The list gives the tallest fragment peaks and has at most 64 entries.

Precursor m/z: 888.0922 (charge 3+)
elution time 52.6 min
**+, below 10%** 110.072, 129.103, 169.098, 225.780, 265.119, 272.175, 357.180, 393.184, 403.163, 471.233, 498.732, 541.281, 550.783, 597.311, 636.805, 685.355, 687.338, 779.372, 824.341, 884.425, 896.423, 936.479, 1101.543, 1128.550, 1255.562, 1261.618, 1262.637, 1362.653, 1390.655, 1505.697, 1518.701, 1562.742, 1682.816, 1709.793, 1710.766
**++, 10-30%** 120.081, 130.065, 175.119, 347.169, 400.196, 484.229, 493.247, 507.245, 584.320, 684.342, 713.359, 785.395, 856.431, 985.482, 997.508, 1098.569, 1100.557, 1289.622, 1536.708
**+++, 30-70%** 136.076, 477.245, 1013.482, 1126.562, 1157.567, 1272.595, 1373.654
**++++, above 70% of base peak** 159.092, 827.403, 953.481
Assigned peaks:
175.119	y1
347.169	y3
484.229	y4
597.311	y5
684.342	y6
785.395	y7
856.431	y8
953.481	y9
477.245	y9++
1100.557	y10
550.783	y10++
1157.567	y11
1272.595	y12
636.805	y12++
1373.654	y13
687.338	y13++
1536.708	y14
400.196	b4
471.233	b5
584.320	b6
713.359	b7
357.180	b7++
827.403	b8
1013.482	b9
507.245	b9++
1126.562	b10
1289.622	b11
1390.655	b12
1505.697	b13
1562.742	b14
1709.793	b15
1255.562	y12-NH3
1518.701	y14-H2O
498.732	b9-NH3++
985.482	a9
1098.569	a10
169.098	int(PA)
265.119	int(YT)
110.072	immonium H
120.081	immonium F
136.076	immonium Y
159.092	immonium W
Rank 1: RGADALENWLYTN[+0.9840]GFPATSIHGDR
Probability: 99%
Mods: deamidation on N13 | Elemental formula: C117H172N34O38 | Calculated monoisotopic mass: 2661.2572 Da | Bonds covered: 19 of 23 | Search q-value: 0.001 | Residues whose order the peaks leave open: R1-D4, G22-D23

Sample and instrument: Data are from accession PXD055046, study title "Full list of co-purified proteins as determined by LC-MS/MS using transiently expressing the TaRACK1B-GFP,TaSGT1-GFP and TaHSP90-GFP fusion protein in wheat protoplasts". Sample: Triticum aestivum. Conditions of this sample: material: protoplasts; genotype: transient expression of TaSGT1-GFP; treatment: bait TaSGT1-GFP; time: 16 h after transfection; extract: immunoprecipitation eluate. The proteins were cleaved with trypsin. For these spectra the fragmentation method was HCD.